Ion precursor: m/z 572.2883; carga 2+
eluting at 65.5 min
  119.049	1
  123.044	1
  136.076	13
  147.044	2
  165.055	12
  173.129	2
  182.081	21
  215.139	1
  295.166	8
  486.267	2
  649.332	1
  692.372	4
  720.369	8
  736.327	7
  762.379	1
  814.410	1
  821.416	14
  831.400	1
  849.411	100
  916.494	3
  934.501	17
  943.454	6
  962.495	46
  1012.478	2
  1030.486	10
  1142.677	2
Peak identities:
m/z 182.081: y1 +Y
m/z 295.166: y2 +L
m/z 814.410: y6
m/z 943.454: y7 +E
m/z 1030.486: y8 +S
m/z 486.267: b4
m/z 649.332: b5 +Y
m/z 720.369: b6 +A
m/z 849.411: b7 +E
m/z 962.495: b8 +L
m/z 1012.478: y8-H2O
m/z 831.400: b7-H2O
m/z 173.129: a2
m/z 692.372: a6
m/z 821.416: a7
m/z 934.501: a8
m/z 136.076: immonium Y
ID: LSERYAELY [0.99]
PTMs: none | Error: +1.1 ppm | Share of listed intensity explained: 89% | Bonds covered: 8 of 8 | From protein: Immediate early response gene 5-like protein (IER5L, Q5T953) | Location: 48-56 | Precursor neutral mass: 1142.562 Da

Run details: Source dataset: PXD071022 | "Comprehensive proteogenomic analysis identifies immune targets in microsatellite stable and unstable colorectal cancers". The analysed material came from Homo sapiens. The sample: material: primary tumor tissue (large intestine); clinical group: mucinous adenocarcinoma; extract: HLA class I peptides (W6/32 immunoprecipitation). Measurement was carried out with no protease digestion. Instrument for these spectra: Orbitrap Ascend.